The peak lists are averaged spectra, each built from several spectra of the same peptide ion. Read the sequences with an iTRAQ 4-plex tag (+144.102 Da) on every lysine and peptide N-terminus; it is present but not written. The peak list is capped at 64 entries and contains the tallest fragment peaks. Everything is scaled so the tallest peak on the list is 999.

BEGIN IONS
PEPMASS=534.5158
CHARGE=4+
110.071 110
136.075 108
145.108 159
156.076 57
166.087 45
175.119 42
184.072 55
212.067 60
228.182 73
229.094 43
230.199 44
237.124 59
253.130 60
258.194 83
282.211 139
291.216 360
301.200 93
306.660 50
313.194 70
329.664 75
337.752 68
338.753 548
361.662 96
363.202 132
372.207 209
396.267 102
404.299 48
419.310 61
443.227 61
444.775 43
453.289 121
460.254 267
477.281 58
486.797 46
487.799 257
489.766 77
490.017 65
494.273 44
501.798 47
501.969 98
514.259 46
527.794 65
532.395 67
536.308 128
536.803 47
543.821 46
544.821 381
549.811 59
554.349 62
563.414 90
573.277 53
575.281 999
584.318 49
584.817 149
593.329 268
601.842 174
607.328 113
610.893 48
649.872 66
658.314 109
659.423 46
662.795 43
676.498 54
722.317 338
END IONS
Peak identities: 291.22 [y1+] | 563.41 [y2+] | 282.21 [y2++] | 676.50 [y3+] | 338.75 [y3++] | 396.27 [y4++] | 453.29 [y5++] | 258.19 [b1+] | 460.25 [b3+] | 575.28 [b4+] | 722.32 [b5+] | 444.78 [y5-NH3++] | 487.80 [y6-H3PO4++] | 544.82 [y7-H3PO4++] | 601.84 [y8-H3PO4++] | 658.31 [b5-CH4SO+] | 230.20 [a1+] | 229.09 [internal-NN] | 145.11 [cleaved tag]
Rank 1: ISDDM[+15.9949]LNNS[+79.9663]NDIKK
Conf.: 99%
Could also be: none in contention
Explained intensity: 56%; Order not fixed by the main ion series: S2-D3, L6-S9

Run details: Taxon: Plasmodium falciparum. The data were collected using HCD fragmentation.